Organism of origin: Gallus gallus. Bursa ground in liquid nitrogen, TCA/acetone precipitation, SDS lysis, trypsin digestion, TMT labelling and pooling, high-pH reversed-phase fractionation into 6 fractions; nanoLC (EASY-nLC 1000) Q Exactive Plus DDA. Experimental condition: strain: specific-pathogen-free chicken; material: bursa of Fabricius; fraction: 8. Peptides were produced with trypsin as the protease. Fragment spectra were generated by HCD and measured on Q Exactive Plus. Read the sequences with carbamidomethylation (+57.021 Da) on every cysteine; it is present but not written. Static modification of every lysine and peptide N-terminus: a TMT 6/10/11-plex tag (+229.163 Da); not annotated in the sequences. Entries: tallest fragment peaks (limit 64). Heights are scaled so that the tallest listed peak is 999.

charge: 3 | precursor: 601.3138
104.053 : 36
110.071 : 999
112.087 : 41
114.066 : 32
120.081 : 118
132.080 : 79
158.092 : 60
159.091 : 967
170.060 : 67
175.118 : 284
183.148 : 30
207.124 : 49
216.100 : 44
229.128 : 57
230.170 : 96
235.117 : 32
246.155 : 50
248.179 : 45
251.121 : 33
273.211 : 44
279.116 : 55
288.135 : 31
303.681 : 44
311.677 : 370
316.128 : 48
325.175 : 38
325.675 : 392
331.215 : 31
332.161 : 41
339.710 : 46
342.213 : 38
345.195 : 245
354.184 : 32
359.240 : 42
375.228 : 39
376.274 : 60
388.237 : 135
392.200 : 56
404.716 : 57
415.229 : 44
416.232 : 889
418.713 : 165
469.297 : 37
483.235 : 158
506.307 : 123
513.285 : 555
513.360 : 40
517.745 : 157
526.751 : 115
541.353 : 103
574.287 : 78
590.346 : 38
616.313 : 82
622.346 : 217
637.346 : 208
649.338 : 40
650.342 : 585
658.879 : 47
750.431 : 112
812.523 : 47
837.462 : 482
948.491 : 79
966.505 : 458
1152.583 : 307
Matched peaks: 175.12 y1 | 246.16 y2 | 359.24 y3 | 506.31 y4 | 637.35 y5 | 750.43 y6 | 837.46 y7 | 966.51 y8 | 1152.58 y9 | 345.20 b1 | 416.23 b2 | 513.29 b3 | 650.34 b4 | 325.68 b4++ | 418.71 b5++ | 483.24 b6++ | 526.75 b7++ | 158.09 y1-NH3 | 229.13 y2-NH3 | 342.21 y3-NH3 | 948.49 y8-H2O | 517.75 b7-H2O++ | 574.29 b8-H2O++ | 388.24 a2 | 622.35 a4 | 207.12 PH-CO internal | 235.12 PH internal | 251.12 MF-CO internal | 279.12 MF internal | 288.14 WE-CO internal | 316.13 WE internal | 332.16 SLM internal | 392.20 LMF internal | 104.05 immonium M | 110.07 immonium H | 112.09 immonium R-NH3 | 120.08 immonium F | 159.09 immonium W | 230.17 cleaved tag
What it could be:
1) DAPHWESLMFLAR, 0.99
Elemental formula: C80[13C]4H125N20[15N]O21S
Calculated monoisotopic mass: 1800.9184 Da
Matched intensity: 85%
Bonds covered: 12 of 12
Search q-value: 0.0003
Measured neutral mass: 1800.920 Da
Order not shown by the fragments: none